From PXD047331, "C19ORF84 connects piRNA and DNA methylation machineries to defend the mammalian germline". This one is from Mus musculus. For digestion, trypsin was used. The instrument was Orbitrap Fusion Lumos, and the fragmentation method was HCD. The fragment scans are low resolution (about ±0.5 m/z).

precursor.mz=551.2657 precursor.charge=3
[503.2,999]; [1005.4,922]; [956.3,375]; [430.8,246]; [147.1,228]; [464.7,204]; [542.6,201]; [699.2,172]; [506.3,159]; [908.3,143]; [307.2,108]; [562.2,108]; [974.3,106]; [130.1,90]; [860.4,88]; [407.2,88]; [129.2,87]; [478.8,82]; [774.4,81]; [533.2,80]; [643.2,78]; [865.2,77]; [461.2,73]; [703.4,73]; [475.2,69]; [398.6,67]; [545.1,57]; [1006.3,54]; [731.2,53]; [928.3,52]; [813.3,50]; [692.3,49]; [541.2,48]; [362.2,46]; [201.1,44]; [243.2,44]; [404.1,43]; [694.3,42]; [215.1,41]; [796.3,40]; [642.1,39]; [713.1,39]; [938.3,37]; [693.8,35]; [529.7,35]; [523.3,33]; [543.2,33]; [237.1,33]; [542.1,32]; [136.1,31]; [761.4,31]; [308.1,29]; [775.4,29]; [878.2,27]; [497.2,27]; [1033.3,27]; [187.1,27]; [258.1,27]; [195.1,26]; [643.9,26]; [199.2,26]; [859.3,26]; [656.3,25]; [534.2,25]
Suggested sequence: ESAEQEGFADILSQK
Certainty: 0.90
Modified residues: none
Formula: C70H110N18O28
Theoretical neutral mass: 1650.7737 Da
Bonds covered: 6 of 14
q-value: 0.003
Neutral mass: 1650.775 Da
Peak labels: y(1)-H2O+ or y(2)-H2O++ 129.2; y(1)-NH3+ 130.1; y(1)+ 147.1; y(2)-NH3+ 258.1; y(3)+ 362.2; b(8)-H2O++ 430.8; y(8)++ 461.2; b(10)++ 533.2; b(6)-H2O+ 656.3; y(6)+ 703.4; b(7)+ 731.2; y(7)+ 774.4; y(7)+ iso1 775.4; b(8)-H2O+ 860.4; b(8)+ 878.2